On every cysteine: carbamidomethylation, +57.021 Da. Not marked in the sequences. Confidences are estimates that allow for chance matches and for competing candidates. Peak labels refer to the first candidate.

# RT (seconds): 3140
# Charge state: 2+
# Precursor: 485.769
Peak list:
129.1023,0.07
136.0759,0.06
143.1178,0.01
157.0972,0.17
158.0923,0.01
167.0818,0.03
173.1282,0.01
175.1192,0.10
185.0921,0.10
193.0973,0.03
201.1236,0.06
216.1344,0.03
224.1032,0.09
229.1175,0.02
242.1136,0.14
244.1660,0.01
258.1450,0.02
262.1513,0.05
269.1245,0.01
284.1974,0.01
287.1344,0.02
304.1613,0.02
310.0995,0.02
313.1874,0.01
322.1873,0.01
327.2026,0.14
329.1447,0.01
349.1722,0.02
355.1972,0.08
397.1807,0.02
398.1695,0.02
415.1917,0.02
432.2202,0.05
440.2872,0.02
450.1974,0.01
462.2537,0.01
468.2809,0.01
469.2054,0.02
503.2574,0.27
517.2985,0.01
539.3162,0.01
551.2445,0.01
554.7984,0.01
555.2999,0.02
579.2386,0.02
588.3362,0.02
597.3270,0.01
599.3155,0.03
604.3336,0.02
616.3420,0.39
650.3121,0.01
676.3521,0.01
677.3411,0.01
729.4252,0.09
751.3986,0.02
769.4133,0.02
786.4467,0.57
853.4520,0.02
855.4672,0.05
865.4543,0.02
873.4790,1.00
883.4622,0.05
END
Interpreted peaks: 175.1192 (y1); 304.1613 (y2); 432.2202 (y3); 503.2574 (y4); 616.3420 (y5); 729.4252 (y6); 786.4467 (y7); 873.4790 (y8); 185.0921 (b2); 242.1136 (b3); 355.1972 (b4); 468.2809 (b5); 539.3162 (b6); 158.0923 (y1-NH3); 287.1344 (y2-NH3); 415.1917 (y3-NH3); 599.3155 (y5-NH3); 769.4133 (y7-NH3); 855.4672 (y8-H2O); 167.0818 (b2-H2O); 224.1032 (b3-H2O); 157.0972 (a2); 327.2026 (a4); 440.2872 (a5); 258.1450 (SGL internal); 284.1974 (GLL internal); 313.1874 (LAQ internal); 329.1447 (AQE internal)
Top candidate: PSGLLAQER (confidence 99%)
Modified residues: none; Formula: C41H71N13O14; Bond coverage: 8 of 8; Source protein: Thyroid hormone receptor-associated protein 3 (THRAP3, Q9Y2W1); Protein's organism: Homo sapiens; Measured neutral mass: 969.523 Da; Residues whose order the peaks leave open: none

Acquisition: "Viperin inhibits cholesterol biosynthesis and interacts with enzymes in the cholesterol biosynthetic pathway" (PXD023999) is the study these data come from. Origin (species): Homo sapiens. Enzymatic digestion was performed using trypsin. Which instrument and fragmentation? Orbitrap Fusion and HCD.